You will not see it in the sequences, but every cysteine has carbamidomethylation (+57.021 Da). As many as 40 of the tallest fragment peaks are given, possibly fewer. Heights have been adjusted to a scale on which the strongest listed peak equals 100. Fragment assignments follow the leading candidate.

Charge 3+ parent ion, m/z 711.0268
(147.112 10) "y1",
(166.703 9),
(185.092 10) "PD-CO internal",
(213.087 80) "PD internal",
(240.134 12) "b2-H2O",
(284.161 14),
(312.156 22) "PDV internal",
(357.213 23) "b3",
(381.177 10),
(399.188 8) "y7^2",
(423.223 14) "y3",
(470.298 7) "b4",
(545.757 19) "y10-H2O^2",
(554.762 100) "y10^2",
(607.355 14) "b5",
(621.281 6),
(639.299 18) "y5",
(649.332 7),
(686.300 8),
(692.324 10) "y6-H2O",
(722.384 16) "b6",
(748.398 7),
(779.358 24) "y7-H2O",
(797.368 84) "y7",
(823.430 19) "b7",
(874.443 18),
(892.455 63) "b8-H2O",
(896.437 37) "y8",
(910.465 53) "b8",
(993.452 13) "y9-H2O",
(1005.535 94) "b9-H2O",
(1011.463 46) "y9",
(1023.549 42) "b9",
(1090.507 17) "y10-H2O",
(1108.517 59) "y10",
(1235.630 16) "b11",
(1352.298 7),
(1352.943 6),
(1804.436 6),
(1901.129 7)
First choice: [+43.0058]-TIVLHDTSLPDVSATDFEK
Confidence in the match: 99%
Alternative assignments: none close
Mods: carbamylation on the N-terminus
Precursor error: +4.9 ppm
Share of listed intensity explained: 90%
From protein: Ketohexokinase (KHK, P50053)
Position in protein: 109-127
Taxon: Homo sapiens
Order not shown by the fragments: T1-V3, S13-A14, T15-D16, F17-E18

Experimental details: The sample was taken from Homo sapiens. Sample details: clinical group: histologically normal; time: adult; material: kidney; extract: basic reversed-phase peptide fractionation; method: basic reversed-phase fractionation, LTQ Orbitrap Velos; fraction: 09. Peptides were generated by digestion with trypsin. Precursor fragmentation: HCD.